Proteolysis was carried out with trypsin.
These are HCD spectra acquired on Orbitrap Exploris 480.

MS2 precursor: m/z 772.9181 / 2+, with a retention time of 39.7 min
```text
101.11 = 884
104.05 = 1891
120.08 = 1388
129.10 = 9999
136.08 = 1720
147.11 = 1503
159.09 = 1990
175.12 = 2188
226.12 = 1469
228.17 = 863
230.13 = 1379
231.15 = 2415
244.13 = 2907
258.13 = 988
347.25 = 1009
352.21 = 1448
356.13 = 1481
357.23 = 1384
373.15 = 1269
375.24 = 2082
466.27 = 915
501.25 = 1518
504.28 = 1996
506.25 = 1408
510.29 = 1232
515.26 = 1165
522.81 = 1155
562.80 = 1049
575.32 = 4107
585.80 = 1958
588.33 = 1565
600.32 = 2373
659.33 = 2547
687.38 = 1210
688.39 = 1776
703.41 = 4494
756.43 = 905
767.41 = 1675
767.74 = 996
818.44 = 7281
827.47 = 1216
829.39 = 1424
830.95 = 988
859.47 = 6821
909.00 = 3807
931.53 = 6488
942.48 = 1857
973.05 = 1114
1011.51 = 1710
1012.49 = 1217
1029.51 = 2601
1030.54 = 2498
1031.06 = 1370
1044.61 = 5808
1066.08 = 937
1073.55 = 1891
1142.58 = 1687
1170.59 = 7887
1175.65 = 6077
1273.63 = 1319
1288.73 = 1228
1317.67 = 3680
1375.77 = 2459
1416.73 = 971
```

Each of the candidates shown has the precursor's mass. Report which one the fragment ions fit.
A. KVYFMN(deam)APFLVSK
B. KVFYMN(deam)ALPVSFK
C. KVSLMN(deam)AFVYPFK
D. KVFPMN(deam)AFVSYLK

Candidate D, KVFPMN(deam)AFVSYLK.

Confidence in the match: 98%
Annotation:
  101.11 a1
  104.05 imm M
  120.08 imm F
  129.10 y1-18
  136.08 imm Y
  147.11 y1
  228.17 b2
  347.25 a3
  357.23 b3-18
  375.24 b3
  510.29 y4
  585.80 y10^2
  659.33 y11^2
  756.43 y6
  827.47 y7
  942.48 y8
  1073.55 y9
  1170.59 y10
  1317.67 y11
  1416.73 y12